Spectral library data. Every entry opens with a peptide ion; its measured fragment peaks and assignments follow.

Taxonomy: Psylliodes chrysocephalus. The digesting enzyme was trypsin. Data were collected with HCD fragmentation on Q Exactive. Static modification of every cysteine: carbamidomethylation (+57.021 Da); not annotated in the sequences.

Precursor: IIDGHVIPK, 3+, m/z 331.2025
<pre>
69.0706 (4)
70.0658 (8) <imm P>
72.0814 (3) <imm V>
83.5618 (3)
84.0449 (6)
84.0813 (8) <imm K-NH3>
86.0970 (100) <imm L/I>
101.0713 (3)
104.0533 (4)
110.0717 (11) <imm H>
120.0809 (7)
129.1024 (10) <y1-H2O>
130.0866 (4) <y1-NH3>
131.1182 (2)
143.1178 (4)
147.1129 (11) <y1>
155.0810 (3)
157.1338 (3)
167.0813 (5)
175.1189 (9)
195.0763 (43)
199.1806 (16) <a2>
201.1232 (3) <internal-ID-CO>
217.1366 (3)
222.1127 (5)
226.1548 (5) <y2-H2O>
227.1754 (2) <b2>
229.1189 (2) <internal-ID>
233.1653 (5)
244.1655 (18) <y2>
277.1371 (5)
277.6279 (6)
280.1653 (12)
286.1411 (2) <internal-IDG>
294.1556 (3) <internal-GHV>
297.1931 (3) <y5++>
305.1104 (2)
306.1594 (10)
308.1575 (3)
310.1144 (5) <internal-DGH>
325.1660 (4)
325.7033 (4) <y6++>
342.6840 (7)
357.2492 (2) <y3>
383.2163 (11) <y7++>
399.2259 (5) <b4>
402.2456 (9)
407.2412 (2) <internal-GHVI>
409.1826 (9) <internal-DGHV>
417.2457 (2)
419.2444 (2)
423.1982 (2) <internal-IDGH>
439.7574 (5) <y8++>
443.2185 (8)
492.2533 (2)
494.2719 (2)
522.2665 (11)
548.2904 (2)
549.3135 (10)
554.2521 (3)
571.2780 (9)
635.3558 (3) <b6>
684.3599 (3)
765.4304 (4) <y7>
</pre>
Certainty: near certain

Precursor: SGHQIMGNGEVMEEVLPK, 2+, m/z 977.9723
<pre>
147.1127 (8) <y1>
226.1549 (17) <y2-H2O>
244.1654 (100) <y2>
264.1089 (8) <b3-H2O>
266.1244 (9) <internal-HQ>
282.1194 (30) <b3>
299.1456 (13)
325.1866 (7)
341.1807 (5)
356.1443 (8)
357.2492 (17) <y3>
358.2089 (7)
382.1820 (5) <a4>
390.1323 (6) <internal-MEE>
410.1777 (57) <b4>
456.3188 (6) <y4>
465.2096 (4)
493.2045 (9)
495.2690 (8) <a5>
506.2264 (4)
523.2620 (42) <b5>
551.3195 (4)
555.7546 (4) <b11++>
568.3461 (11)
585.3626 (5) <y5>
635.3135 (8)
639.3818 (6)
654.3014 (18) <b6>
663.3091 (19)
685.7936 (6) <b13++>
706.4094 (4)
711.3253 (4) <b7>
715.4158 (8)
741.8075 (4) <b14-NH3++>
750.3151 (11) <b14++>
825.3650 (7) <b8>
845.4423 (4) <y7>
892.4821 (5)
892.9839 (47)
905.9437 (11) <y16++>
928.5140 (6)
944.5226 (4)
968.9863 (6)
969.4622 (12) <precursor-NH3++>
1011.4302 (7) <b10>
1110.5021 (10) <b11>
1130.5685 (6) <y10>
1241.5433 (5) <b12>
1244.6261 (4) <y11>
1291.7640 (17)
1292.7637 (35)
1301.6381 (19) <y12>
1316.7013 (4)
1370.5647 (4)
1386.7332 (4)
1387.7291 (10)
1429.8207 (5)
1432.6798 (26) <y13>
1499.6196 (7) <b14>
1545.7662 (15) <y14>
1598.6887 (10) <b15>
1673.8193 (5) <y15>
1711.8225 (21)
1712.7968 (13)
</pre>
Certainty: near certain

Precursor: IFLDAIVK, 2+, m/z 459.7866
<pre>
69.0705 (3)
70.0658 (16)
72.0814 (9) <imm V>
84.0448 (2)
84.0814 (3) <imm K-NH3>
86.0970 (100) <imm L/I>
89.0603 (3)
102.0553 (3)
104.0533 (2)
110.0716 (2)
120.0810 (31) <imm F>
129.1022 (7) <y1-H2O>
130.0864 (4) <y1-NH3>
133.0860 (2)
136.0755 (5)
147.1130 (9) <y1>
157.1335 (2) <internal-AI-CO>
159.0763 (2)
159.0917 (2)
175.1187 (3)
183.1491 (2)
185.1286 (2) <internal-AI>
187.1446 (2)
199.1812 (4)
201.1233 (2) <internal-LD-CO>
203.1212 (1)
215.1398 (2)
217.1342 (8)
229.1188 (2) <internal-LD>
231.1136 (1)
233.1649 (47) <a2>
245.1284 (6)
246.1811 (9) <y2>
248.0696 (4)
260.1972 (3)
261.1599 (14) <b2>
268.1653 (2)
270.1453 (4)
274.1878 (2)
300.1554 (11) <internal-LDA>
333.1935 (2)
359.2652 (3) <y3>
361.1556 (2)
376.1840 (1) <internal-FLD>
385.2447 (3)
399.2224 (4) <internal-DAIV>
413.2398 (5) <internal-LDAI>
430.3015 (5) <y4>
447.2237 (5) <internal-FLDA>
527.3546 (5)
532.3150 (1)
545.3298 (7) <y5>
658.4131 (23) <y6>
674.4249 (3)
805.4811 (11) <y7>
</pre>
Certainty: near certain